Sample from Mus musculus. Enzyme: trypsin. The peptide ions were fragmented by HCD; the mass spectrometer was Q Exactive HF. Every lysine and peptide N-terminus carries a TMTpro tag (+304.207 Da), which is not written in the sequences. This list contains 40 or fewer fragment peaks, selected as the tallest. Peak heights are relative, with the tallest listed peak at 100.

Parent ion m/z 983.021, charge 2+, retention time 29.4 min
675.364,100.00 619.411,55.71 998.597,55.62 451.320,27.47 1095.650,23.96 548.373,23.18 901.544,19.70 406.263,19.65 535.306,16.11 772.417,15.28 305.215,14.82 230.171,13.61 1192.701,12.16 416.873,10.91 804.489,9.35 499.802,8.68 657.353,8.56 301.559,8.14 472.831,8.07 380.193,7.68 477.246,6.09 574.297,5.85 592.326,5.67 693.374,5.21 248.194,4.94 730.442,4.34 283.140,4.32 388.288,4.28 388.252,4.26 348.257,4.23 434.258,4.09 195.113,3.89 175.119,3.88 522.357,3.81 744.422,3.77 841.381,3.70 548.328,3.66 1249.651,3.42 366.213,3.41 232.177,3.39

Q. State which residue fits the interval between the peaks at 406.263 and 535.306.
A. The two peaks differ by 129.043; this matches glutamate (E), residue mass 129.043.

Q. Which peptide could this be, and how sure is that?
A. TEGT[+79.9663]PPPPGQPAK (prob. 99%)

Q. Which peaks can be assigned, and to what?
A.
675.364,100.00 [b4-H3PO4] 619.411,55.71 [y3] 998.597,55.62 [y7] 451.320,27.47 [y1] 1095.650,23.96 [y8] 548.373,23.18 [?] 901.544,19.70 [y6] 406.263,19.65 [b1] 535.306,16.11 [b2] 772.417,15.28 [b5-H3PO4] 305.215,14.82 [intact tag] 230.171,13.61 [?] 1192.701,12.16 [y9] 416.873,10.91 [?] 804.489,9.35 [y5] 499.802,8.68 [y7++] 657.353,8.56 [?] 301.559,8.14 [?] 472.831,8.07 [?] 380.193,7.68 [internal PPGQ] 477.246,6.09 [internal PPPGQ] 574.297,5.85 [internal PPPPGQ] 592.326,5.67 [b3] 693.374,5.21 [?] 248.194,4.94 [?] 730.442,4.34 [y4-NH3] 283.140,4.32 [internal PGQ] 388.288,4.28 [?] 388.252,4.26 [?] 348.257,4.23 [?] 434.258,4.09 [?] 195.113,3.89 [internal PP] 175.119,3.88 [?] 522.357,3.81 [y2] 744.422,3.77 [?] 841.381,3.70 [?] 548.328,3.66 [y8++] 1249.651,3.42 [?] 366.213,3.41 [?] 232.177,3.39 [?]

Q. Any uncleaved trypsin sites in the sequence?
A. None.

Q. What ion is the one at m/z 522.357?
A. The annotation at m/z 522.357 is y2, which stands for the last 2 residues (AK), charge 1+.

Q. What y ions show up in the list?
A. y1, y2, y3, y5, y6, y7, y8 and y9.

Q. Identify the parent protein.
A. HECT domain E3 ubiquitin protein ligase 4 (Hectd4, E9Q2E4), residues 2500 to 2512.